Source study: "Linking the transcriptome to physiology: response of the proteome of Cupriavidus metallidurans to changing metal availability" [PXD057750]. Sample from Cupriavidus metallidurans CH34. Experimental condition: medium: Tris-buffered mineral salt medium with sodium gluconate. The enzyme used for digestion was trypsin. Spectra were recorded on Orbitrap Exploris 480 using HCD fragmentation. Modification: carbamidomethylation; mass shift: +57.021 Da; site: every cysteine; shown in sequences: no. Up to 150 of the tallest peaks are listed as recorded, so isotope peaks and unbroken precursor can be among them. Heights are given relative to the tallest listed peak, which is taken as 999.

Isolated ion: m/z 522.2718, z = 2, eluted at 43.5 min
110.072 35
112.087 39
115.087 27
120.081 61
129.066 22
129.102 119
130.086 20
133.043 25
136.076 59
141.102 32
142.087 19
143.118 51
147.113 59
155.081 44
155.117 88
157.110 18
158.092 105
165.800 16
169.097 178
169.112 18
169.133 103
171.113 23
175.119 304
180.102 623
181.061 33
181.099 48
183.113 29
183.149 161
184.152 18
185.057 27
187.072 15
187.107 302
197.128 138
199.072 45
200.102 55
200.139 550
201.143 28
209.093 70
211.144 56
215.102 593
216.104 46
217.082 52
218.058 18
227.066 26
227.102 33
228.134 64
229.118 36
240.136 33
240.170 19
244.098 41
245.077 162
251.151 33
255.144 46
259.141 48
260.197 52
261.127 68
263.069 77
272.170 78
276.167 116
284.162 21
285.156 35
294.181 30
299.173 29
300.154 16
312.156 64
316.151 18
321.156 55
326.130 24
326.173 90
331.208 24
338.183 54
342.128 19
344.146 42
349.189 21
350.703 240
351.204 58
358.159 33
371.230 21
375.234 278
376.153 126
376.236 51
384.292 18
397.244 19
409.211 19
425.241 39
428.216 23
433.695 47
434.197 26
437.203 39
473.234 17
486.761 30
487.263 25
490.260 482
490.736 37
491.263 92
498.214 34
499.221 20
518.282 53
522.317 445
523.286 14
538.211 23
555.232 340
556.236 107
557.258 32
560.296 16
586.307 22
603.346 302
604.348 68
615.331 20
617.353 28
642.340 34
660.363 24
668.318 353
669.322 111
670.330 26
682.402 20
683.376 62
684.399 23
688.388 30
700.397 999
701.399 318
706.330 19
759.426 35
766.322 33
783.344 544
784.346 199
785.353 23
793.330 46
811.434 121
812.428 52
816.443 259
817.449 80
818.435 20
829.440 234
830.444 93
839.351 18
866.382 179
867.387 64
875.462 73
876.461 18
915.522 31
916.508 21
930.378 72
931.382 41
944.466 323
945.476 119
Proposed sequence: VDEPIDVTR (confident, 99%)
Error: -0.4 ppm
Intensity explained: 45%
Source protein: Membrane-bound lytic murein transglycosylase B (mltB, Q1LQF8)
Protein's organism: Cupriavidus metallidurans
Measured neutral mass: 1042.529 Da
Residues whose order the peaks leave open: none
Identified fragments:
mz,ion
175.119,y1 +R
276.167,y2 +T
375.234,y3 +V
490.260,y4 +D
603.346,y5 +I
700.397,y6 +P
350.703,y6++
829.440,y7 +E
944.466,y8 +D
215.102,b2 +VD
344.146,b3 +E
157.110,y1-H2O
158.092,y1-NH3
259.141,y2-NH3
473.234,y4-NH3
683.376,y6-NH3
811.434,y7-H2O
187.107,a2
316.151,a3
183.149,int. PI-CO
209.093,int. EP-H2O
211.144,int. PI
217.082,int. DE-CO
227.066,int. DE-H2O
227.102,int. EP
229.118,int. ID
245.077,int. DE
326.173,int. PID
342.128,int. DEP
425.241,int. PIDV
112.087,imm(R-NH3)
184.152,int. PI-CO 13C
216.104,b2 13C
351.204,y6++ 13C
376.236,y3 13C
491.263,y4 13C
604.348,y5 13C
701.399,y6 13C
830.444,y7 13C
945.476,y8 13C
Probably mixed in: LM(+15.99)DLGCYR, 2+, precursor 522.24. Ions: b2 261.127, y2 338.183, b3 376.153, y3 498.214, y4 555.232, y5 668.318, y6 783.344, y7 930.378